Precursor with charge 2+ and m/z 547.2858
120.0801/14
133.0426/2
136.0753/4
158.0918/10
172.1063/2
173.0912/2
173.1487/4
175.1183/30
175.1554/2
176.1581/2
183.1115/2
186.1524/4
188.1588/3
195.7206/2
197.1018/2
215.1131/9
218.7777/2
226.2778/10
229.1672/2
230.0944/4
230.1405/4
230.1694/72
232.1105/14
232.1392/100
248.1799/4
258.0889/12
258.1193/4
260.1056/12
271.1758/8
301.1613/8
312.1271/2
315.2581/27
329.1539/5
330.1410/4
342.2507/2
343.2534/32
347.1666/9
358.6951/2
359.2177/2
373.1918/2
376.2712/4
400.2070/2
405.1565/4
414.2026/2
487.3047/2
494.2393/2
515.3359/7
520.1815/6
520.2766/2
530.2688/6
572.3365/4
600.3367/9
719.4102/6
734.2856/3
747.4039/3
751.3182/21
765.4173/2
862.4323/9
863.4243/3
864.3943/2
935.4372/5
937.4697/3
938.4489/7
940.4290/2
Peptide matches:
1) [TMT6plex]-LPC[Carbamidomethyl]FN[Deamidated]GR, probability 98%
Modified residues: a TMT 6/10/11-plex tag on the N-terminus, carbamidomethylation on C3 and deamidation on N5
Formula: C45[13C]4H77N12[15N]O13S
Calculated mass: 1092.5589 Da
Error: -1.7 ppm
Order taken from the database: P2-C3
Fragment annotation:
- 232.14: y2+
- 230.17: whole tag
- 343.25: b1+
- 175.12: y1+
- 315.26: a1+
- 751.32: y6+
- 120.08: imm F
- 258.09: PC[Carbamidomethyl] internal
- 158.09: y1-NH3+
- 347.17: y3+
- 600.34: b3+
- 215.11: y2-NH3+
- 862.43: b5+
- 719.41: a4+
- 520.18: PC[Carbamidomethyl]FN[Deamidated] internal
- 329.15: y3-H2O+
- 405.16: PC[Carbamidomethyl]F internal
- 330.14: y3-NH3+
- 572.34: a3+
- 230.09: PC[Carbamidomethyl]-CO internal
- 747.40: b4+
- 734.29: y6-NH3+
- 494.24: y4+
- 133.04: imm C(cam)

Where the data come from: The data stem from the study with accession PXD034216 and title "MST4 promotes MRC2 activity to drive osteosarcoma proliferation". Source organism: Homo sapiens. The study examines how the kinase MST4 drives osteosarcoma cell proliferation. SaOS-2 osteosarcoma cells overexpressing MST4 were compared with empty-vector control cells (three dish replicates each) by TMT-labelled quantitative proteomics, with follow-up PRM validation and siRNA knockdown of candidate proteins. The enzyme used for digestion was trypsin. Note that the data were acquired on Orbitrap Fusion with HCD fragmentation.